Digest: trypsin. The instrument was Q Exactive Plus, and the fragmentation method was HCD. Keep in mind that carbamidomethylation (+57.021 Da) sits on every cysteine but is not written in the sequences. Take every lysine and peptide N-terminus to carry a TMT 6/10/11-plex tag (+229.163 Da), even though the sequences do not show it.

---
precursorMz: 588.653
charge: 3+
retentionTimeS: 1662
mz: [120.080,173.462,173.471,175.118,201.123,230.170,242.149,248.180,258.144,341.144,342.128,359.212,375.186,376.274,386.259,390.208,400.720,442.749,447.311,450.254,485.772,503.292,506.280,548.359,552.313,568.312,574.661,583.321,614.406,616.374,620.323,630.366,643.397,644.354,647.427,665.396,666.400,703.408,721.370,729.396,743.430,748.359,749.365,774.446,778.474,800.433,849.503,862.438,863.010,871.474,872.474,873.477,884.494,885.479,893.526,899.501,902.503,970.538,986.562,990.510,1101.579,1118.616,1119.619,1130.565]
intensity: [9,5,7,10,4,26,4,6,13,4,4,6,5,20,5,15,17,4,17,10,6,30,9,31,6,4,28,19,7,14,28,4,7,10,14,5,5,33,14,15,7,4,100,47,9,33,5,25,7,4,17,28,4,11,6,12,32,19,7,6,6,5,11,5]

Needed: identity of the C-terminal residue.
Arginine (R).

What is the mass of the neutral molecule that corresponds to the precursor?
The m/z less the proton mass (1.00728), all multiplied by 3, is 1762.937 Da.

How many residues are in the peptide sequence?
It contains 13 residues.

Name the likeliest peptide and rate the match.
EFNELQASILSQR (very strong)

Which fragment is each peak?
m/z 120.08: imm F
m/z 175.12: y1+
m/z 201.12: internal SI
m/z 230.17: intact tag
m/z 242.15: internal LQ
m/z 359.21: b1+
m/z 390.21: y3+
m/z 442.75: y8-H2O++
m/z 503.29: y4+
m/z 506.28: b2+
m/z 616.37: y5+
m/z 620.32: b3+
m/z 703.41: y6+
m/z 721.37: a4+
m/z 749.37: b4+
m/z 774.45: y7+
m/z 884.49: y8-H2O+
m/z 885.48: y8-NH3+
m/z 902.50: y8+
m/z 990.51: b6+
m/z 1130.57: b8-H2O+

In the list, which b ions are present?
b1, b2, b3, b4 and b6.

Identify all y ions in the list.
y1, y3, y4, y5, y6, y7 and y8.